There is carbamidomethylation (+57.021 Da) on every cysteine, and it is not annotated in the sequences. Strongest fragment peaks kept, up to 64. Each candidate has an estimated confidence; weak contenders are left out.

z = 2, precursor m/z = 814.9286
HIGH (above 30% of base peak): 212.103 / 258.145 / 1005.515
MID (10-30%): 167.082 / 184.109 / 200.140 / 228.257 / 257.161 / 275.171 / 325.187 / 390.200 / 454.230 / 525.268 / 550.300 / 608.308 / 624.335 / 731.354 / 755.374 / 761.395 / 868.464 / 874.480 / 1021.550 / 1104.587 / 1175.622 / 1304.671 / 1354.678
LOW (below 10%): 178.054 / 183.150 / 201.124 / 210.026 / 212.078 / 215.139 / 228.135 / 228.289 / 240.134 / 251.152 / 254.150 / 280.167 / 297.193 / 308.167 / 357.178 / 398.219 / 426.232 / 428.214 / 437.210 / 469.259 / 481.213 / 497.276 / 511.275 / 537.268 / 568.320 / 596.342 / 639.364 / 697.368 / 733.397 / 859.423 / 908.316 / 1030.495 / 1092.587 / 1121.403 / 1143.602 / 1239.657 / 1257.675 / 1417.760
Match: PNIEAVHLFAFDQK
How sure: confident, 99%
Runners-up: none
PTMs: none; Precursor mass error: +4.2 ppm; Intensity explained: 77%; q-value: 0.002; Precursor neutral mass: 1627.843 Da
Matched peaks:
a2+ 184.11
internal NI-CO 200.14
b2+ 212.10
internal NI 228.14
internal HL 251.15
y2-H2O+ 257.16
y2-NH3+ 258.15
y2+ 275.17
a3+ 297.19
b3+ 325.19
internal NIE 357.18
y3+ 390.20
internal HLF 398.22
a4+ 426.23
internal NIEA 428.21
b4+ 454.23
internal HLFA 469.26
internal FAFD 481.21
a5+ 497.28
b9++ 511.28
b5+ 525.27
y4+ 537.27
a6+ 596.34
y5+ 608.31
b6+ 624.34
a7+ 733.40
y6+ 755.37
b7+ 761.40
y7+ 868.46
b8+ 874.48
y8+ 1005.52
b9+ 1021.55
b10+ 1092.59
y9+ 1104.59
y10+ 1175.62
b11+ 1239.66
y11+ 1304.67
b12+ 1354.68
y12+ 1417.76

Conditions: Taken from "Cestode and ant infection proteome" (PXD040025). Biological source: Temnothorax nylanderi. Digestion protease: trypsin. How were the spectra acquired? On Q Exactive HF, using HCD.